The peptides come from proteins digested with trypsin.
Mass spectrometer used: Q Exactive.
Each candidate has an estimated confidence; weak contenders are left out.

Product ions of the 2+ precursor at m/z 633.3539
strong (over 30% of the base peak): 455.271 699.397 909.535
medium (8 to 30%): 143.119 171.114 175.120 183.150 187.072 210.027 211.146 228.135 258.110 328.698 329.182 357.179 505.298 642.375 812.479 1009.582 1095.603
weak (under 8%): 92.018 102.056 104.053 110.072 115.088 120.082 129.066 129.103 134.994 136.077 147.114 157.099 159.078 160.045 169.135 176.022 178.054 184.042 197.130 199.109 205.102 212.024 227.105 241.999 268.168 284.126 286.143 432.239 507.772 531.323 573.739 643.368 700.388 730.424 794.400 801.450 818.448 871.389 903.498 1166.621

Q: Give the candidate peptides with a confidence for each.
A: VAGEPIGPIAWR (confidence 99%)

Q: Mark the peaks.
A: 102.056 = Imm-E; 129.066 = internal-AG; 143.119 = a2; 159.078 = internal-GE-CO; 171.114 = b2; 175.120 = y1; 183.150 = internal-PI-CO; 187.072 = internal-GE; 199.109 = internal-EP-CO; 211.146 = internal-PI; 227.105 = internal-EP; 228.135 = b3; 258.110 = internal-AGE; 268.168 = internal-PIG; 284.126 = internal-GEP; 329.182 = a4; 357.179 = b4; 432.239 = y3; 455.271 = y8++; 642.375 = y5; 699.397 = y6; 812.479 = y7; 909.535 = y8; 1095.603 = y10

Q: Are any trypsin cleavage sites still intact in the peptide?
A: It has none.

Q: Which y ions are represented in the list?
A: y1, y3, y5, y6, y7, y8 and y10.